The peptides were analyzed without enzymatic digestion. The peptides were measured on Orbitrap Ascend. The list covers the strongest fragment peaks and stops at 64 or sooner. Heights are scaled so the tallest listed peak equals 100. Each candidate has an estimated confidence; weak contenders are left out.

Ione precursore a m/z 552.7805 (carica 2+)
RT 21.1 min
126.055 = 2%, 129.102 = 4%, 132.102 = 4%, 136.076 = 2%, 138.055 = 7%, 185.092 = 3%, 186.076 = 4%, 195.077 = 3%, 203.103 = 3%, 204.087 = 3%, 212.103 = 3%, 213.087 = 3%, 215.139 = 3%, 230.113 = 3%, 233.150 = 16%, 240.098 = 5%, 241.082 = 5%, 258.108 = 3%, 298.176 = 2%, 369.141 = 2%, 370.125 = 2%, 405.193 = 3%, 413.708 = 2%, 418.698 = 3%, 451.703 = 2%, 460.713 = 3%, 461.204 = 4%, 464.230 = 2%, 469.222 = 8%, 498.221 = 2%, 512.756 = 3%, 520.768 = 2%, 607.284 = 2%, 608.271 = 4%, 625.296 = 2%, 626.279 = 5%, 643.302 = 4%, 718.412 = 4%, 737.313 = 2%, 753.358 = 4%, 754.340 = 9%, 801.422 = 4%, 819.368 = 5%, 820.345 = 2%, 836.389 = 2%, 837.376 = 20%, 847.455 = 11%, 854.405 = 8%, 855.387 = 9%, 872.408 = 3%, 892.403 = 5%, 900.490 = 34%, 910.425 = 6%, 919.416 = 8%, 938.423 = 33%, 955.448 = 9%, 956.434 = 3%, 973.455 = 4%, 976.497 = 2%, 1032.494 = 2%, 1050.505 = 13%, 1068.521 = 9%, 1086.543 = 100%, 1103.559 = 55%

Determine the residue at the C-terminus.
Residue: leucine or isoleucine (L/I).

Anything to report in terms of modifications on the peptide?
No, none.

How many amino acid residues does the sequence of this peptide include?
A total of 9 residues.

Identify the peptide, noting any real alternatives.
#1 QEEKQQTTL (0.99)

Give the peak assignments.
y1: 132.102
y2-H2O: 215.139
a2: 230.113
y2: 233.150
b2-H2O: 240.098
b2-NH3: 241.082
b2: 258.108
b3-H2O: 369.141
b3-NH3: 370.125
b4-NH3: 498.221
b5-H2O: 625.296
b5-NH3: 626.279
b5: 643.302
y6: 718.412
b6-H2O: 753.358
b6-NH3: 754.340
y7: 847.455
b7-H2O: 854.405
b7-NH3: 855.387
b7: 872.408
b8-H2O: 955.448
b8-NH3: 956.434
b8: 973.455
y8: 976.497

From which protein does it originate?
3'-5' RNA helicase YTHDC2 (YTHDC2, Q9H6S0), residues 403 to 411.